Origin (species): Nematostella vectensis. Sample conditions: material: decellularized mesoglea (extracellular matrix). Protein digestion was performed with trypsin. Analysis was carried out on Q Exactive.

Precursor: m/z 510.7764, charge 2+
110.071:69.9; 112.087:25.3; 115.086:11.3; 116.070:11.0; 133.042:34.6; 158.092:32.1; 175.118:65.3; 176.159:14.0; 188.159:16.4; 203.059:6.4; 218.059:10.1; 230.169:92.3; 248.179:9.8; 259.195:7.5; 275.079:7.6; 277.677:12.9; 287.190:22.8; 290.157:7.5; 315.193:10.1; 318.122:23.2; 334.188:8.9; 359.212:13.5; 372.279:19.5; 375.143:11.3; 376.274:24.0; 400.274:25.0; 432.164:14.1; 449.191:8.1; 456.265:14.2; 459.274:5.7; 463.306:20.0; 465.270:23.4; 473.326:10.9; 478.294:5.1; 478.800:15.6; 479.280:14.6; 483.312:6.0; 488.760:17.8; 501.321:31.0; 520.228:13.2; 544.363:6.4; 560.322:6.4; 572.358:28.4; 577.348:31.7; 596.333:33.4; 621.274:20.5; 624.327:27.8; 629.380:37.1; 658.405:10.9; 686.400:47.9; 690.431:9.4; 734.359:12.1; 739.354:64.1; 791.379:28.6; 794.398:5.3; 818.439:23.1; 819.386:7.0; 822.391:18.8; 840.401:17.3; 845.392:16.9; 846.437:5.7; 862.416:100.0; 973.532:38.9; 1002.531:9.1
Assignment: (+229.16)-GLTAGGC(+57.02)R (99%)
Elemental formula: C38[13C]4H74N13[15N]O13S; Calculated monoisotopic mass: 1019.5385 Da; Mass error: -0.3 ppm; Intensity explained: 46%; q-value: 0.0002; Taxon: Nematostella vectensis; Precursor neutral mass: 1019.538 Da
Interpreted peaks: 112.09 Imm-R-NH3, 133.04 Imm-C(cam), 158.09 y1-NH3, 175.12 y1, 230.17 tag ion, 259.20 a1, 275.08 internal-GGC(+57.02), 287.19 b1, 318.12 y2-NH3, 372.28 a2, 375.14 y3-NH3, 400.27 b2, 432.16 y4-NH3, 449.19 y4, 473.33 a3, 483.31 b3-H2O, 501.32 b3, 520.23 y5, 544.36 a4, 572.36 b4, 621.27 y6, 629.38 b5, 658.41 a6, 686.40 b6, 734.36 y7, 818.44 a7, 846.44 b7